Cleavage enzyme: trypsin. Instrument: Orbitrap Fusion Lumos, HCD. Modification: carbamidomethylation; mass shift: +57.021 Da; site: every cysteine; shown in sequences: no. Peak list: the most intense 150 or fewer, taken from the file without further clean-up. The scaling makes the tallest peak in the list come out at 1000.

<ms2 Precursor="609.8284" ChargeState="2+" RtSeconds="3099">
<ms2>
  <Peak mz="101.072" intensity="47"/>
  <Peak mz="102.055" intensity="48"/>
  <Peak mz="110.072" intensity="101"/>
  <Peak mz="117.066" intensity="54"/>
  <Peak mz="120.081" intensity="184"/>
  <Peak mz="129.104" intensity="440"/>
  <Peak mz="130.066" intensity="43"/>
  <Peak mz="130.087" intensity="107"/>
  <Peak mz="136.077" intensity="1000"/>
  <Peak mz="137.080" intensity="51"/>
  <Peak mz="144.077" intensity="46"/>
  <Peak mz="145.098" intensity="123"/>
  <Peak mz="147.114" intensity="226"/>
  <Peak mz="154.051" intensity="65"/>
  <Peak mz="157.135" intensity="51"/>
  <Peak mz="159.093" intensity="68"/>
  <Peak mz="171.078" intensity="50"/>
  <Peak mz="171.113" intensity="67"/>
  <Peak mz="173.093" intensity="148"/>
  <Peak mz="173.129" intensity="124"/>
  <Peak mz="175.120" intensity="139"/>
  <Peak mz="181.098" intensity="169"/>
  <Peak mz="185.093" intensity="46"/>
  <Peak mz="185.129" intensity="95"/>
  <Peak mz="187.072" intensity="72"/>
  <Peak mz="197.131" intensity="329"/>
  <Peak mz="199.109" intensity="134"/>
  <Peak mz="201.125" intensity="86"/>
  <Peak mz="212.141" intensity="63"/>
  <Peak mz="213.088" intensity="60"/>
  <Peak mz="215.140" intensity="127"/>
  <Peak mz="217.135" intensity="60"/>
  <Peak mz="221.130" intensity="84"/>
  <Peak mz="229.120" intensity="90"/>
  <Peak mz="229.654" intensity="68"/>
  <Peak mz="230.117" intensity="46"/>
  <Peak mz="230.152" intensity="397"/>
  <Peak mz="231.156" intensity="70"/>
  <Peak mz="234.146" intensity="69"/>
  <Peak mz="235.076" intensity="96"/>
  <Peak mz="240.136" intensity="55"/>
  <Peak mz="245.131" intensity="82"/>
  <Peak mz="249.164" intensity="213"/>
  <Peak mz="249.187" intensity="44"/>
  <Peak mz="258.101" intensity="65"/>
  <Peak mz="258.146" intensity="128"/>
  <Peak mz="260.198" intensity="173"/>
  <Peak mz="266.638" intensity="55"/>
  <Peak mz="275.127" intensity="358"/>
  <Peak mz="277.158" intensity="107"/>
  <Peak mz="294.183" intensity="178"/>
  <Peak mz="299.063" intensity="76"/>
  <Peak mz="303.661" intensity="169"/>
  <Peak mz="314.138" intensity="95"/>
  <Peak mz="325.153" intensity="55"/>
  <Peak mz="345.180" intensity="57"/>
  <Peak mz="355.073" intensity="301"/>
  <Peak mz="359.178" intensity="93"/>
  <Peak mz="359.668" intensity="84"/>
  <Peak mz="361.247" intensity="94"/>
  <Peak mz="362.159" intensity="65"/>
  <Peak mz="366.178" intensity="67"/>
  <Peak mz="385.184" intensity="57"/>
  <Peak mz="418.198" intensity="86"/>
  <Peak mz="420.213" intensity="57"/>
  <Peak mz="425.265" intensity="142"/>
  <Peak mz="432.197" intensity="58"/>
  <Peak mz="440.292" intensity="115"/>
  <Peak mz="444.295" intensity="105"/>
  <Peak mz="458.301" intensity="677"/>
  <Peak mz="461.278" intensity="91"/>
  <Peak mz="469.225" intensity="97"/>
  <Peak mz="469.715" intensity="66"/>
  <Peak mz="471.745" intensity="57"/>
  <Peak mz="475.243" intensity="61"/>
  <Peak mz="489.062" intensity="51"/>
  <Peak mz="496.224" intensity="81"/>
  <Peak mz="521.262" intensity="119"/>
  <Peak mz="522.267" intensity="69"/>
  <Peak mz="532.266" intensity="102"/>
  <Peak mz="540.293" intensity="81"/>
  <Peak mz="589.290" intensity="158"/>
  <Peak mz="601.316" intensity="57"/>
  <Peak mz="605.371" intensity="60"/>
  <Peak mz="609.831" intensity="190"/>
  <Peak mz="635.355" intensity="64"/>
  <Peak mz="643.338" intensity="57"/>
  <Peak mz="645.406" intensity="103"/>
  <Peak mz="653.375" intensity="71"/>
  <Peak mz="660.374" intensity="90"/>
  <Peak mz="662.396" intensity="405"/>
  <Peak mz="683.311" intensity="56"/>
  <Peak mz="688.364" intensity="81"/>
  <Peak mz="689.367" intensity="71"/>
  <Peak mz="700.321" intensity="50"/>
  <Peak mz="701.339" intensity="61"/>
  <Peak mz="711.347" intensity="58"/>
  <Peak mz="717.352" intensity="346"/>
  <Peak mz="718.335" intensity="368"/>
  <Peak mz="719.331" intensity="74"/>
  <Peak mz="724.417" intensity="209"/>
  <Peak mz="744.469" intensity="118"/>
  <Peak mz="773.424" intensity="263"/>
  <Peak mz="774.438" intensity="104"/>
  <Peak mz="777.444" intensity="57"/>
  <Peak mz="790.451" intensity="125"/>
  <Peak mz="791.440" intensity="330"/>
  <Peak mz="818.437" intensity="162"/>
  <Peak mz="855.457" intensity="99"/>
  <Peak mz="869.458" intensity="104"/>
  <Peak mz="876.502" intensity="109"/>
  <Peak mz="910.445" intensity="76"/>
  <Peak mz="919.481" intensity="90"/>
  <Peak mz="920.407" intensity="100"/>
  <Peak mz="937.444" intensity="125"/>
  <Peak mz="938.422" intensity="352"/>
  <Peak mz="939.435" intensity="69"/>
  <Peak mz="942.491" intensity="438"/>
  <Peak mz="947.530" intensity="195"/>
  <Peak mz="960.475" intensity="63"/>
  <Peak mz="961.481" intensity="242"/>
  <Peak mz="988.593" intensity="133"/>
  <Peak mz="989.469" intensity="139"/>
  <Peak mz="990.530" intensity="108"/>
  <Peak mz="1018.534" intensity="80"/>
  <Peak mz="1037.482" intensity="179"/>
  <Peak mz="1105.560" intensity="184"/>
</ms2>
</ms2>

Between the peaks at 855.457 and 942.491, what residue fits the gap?
Observed difference: 87.034. Matching residue: serine (S). Residue mass: 87.032.

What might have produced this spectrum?
LYSMALDHIR (probable)

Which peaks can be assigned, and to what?
110.072 → imm. H
136.077 → imm. Y
137.080 → imm. Y 13C
175.120 → y1+
249.164 → a2+
277.158 → b2+
425.265 → y3+
471.745 → y8++
540.293 → y4+
601.316 → p-NH3++
653.375 → y5+
724.417 → y6+
855.457 → y7+
942.491 → y8+
1105.560 → y9+

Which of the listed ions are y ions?
y1, y3, y4, y5, y6, y7, y8 and y9.

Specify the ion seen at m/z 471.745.
m/z 471.745 is labelled y8++, which refers to the last 8 residues (SMALDHIR), charge 2+.

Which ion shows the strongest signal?
The ion observed at m/z 136.077 is imm. Y. It represents the immonium ion of tyrosine.